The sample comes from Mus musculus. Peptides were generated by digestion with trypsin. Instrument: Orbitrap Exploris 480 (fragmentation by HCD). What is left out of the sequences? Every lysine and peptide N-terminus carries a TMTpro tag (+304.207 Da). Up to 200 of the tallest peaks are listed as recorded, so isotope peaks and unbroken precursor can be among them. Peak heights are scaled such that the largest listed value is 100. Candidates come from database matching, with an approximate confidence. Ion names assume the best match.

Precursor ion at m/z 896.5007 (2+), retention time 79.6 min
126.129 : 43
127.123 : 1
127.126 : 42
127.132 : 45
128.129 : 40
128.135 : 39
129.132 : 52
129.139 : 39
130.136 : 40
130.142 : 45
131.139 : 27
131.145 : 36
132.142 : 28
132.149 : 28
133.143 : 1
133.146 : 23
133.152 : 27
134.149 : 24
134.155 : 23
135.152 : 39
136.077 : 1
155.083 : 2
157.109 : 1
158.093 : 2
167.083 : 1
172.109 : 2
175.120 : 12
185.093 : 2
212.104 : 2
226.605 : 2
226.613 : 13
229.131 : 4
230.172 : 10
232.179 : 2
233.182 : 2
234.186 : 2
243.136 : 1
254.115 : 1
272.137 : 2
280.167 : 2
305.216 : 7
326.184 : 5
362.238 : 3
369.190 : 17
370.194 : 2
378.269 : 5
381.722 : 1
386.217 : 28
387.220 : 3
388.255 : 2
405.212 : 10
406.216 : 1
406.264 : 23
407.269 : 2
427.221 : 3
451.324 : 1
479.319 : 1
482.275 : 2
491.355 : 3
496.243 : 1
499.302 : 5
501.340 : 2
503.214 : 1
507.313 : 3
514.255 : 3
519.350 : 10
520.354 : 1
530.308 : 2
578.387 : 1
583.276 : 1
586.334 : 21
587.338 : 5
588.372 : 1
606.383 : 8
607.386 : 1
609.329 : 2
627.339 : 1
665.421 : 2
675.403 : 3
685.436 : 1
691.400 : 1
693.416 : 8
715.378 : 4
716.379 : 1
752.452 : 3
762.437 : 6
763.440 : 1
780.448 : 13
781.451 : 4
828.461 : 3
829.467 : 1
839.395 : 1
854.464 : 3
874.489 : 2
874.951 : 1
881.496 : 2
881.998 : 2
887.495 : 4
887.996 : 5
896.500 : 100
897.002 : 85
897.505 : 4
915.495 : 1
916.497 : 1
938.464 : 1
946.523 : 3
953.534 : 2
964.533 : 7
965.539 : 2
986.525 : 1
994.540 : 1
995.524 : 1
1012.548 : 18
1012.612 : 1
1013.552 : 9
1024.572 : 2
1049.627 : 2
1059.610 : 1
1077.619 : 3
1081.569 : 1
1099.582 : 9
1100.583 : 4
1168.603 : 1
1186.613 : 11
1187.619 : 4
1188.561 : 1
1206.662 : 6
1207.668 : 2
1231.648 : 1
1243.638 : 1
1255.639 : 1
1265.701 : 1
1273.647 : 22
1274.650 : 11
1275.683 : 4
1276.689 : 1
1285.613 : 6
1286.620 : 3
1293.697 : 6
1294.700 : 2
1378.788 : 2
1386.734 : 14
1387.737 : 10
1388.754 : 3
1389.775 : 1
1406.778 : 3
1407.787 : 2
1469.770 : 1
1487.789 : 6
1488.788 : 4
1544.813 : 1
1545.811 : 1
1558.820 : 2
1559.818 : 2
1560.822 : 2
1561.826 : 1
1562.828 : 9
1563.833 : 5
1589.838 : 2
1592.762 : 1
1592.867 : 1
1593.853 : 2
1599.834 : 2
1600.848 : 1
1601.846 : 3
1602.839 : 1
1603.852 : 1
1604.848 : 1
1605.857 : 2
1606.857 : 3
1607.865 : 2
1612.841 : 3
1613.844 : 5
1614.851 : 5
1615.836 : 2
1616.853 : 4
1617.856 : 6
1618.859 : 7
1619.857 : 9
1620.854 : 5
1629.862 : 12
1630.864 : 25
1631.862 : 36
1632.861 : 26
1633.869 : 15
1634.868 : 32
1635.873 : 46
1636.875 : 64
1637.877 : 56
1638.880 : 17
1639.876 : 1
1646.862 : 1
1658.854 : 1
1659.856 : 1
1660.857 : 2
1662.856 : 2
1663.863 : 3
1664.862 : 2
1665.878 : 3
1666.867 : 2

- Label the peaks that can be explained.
  126.129 → reporter
127.123 → reporter
127.126 → reporter
127.132 → reporter
128.129 → reporter
128.135 → reporter
129.132 → reporter
129.139 → reporter
130.136 → reporter
130.142 → reporter
131.139 → reporter
131.145 → reporter
132.142 → reporter
132.149 → reporter
133.143 → reporter
133.146 → reporter
133.152 → reporter
134.149 → reporter
134.155 → reporter
135.152 → reporter
155.083 → internal PG
157.109 → y(1)-H2O
158.093 → y(1)-NH3
167.083 → internal SP-H2O
175.120 → y(1)
185.093 → internal SP
212.104 → internal PGG
243.136 → internal IE
272.137 → y(3)-NH3
305.216 → whole tag
369.190 → y(4)-NH3
370.194 → y(4)-NH3 13C
378.269 → a(1)
386.217 → y(4)
387.220 → y(4) 13C
406.264 → b(1)
407.269 → b(1) 13C
427.221 → internal PSIE
482.275 → y(5)-NH3
491.355 → a(2)
499.302 → y(5)
501.340 → b(2)-H2O
514.255 → internal PSIES
519.350 → b(2)
520.354 → b(2) 13C
578.387 → a(3)
586.334 → y(6)
587.338 → y(6) 13C
588.372 → b(3)-H2O
606.383 → b(3)
607.386 → b(3) 13C
627.339 → internal PSIESL
665.421 → a(4)
675.403 → b(4)-H2O
693.416 → b(4)
715.378 → y(7)
716.379 → y(7) 13C
752.452 → a(5)
762.437 → b(5)-H2O
763.440 → b(5)-H2O 13C
780.448 → b(5)
781.451 → b(5) 13C
828.461 → y(8)
829.467 → y(8) 13C
887.495 → parent-H2O++
887.996 → parent-H2O++ 13C
896.500 → parent++
897.002 → parent++ 13C
897.505 → parent++ 13C2
915.495 → y(9)
916.497 → y(9) 13C
946.523 → b(7)-H2O
964.533 → b(7)
965.539 → b(7) 13C
994.540 → y(10)-H2O
995.524 → y(10)-NH3
1012.548 → y(10)
1013.552 → y(10) 13C
1049.627 → a(8)
1059.610 → b(8)-H2O
1077.619 → b(8)
1081.569 → y(11)-H2O
1099.582 → y(11)
1100.583 → y(11) 13C
1168.603 → y(12)-H2O
1186.613 → y(12)
1187.619 → y(12) 13C
1206.662 → b(9)
1207.668 → b(9) 13C
1255.639 → y(13)-H2O
1265.701 → a(10)
1273.647 → y(13)
1274.650 → y(13) 13C
1275.683 → b(10)-H2O
1276.689 → b(10)-H2O 13C
1293.697 → b(10)
1294.700 → b(10) 13C
1378.788 → a(11)
1386.734 → y(14)
1387.737 → y(14) 13C
1406.778 → b(11)
1407.787 → b(11) 13C

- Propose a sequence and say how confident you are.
  - TISSSPSIESLPGGR (confidence 0.99)

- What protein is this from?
  TBC1 domain family member 5 (Tbc1d5, Q80XQ2), residues 559 to 573.